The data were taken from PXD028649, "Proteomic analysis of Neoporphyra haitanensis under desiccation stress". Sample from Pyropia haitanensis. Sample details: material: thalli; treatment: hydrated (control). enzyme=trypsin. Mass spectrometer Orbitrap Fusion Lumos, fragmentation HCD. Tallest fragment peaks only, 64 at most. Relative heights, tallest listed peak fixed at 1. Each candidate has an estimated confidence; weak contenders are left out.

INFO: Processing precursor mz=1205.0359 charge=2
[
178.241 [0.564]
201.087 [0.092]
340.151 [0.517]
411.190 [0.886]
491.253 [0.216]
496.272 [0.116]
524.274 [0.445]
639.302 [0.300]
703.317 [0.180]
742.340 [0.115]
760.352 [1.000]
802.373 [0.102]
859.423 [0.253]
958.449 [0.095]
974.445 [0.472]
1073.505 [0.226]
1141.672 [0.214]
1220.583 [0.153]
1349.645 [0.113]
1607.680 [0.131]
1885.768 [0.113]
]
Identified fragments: y4 (491.253), y6 +PD (703.317), y7 +G (760.352), y8 +V (859.423), y9 +D (974.445), y10 +V (1073.505), y11 +F (1220.583), y12 +E (1349.645), y16 (1885.768), b3 +[Gln->pyro-Glu]-QVE (340.151), b4 +A (411.190), b5 +I (524.274), b6 +D (639.302), b7 +Y (802.373), y7-H2O (742.340), EA internal (201.087)
ID: [Gln->pyro-Glu]-QVEAIDYEEEFVDVGPDSQEK, 0.99
PTMs: cyclisation to pyroglutamate on the N-terminus | Mass error: +1.2 ppm | Explained intensity: 82% | Backbone bonds with an ion: 13 of 20 | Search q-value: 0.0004 | Protein: Uncharacterized protein (I4F81_010066, A0ACC3CC76) | Observed mass: 2408.057 Da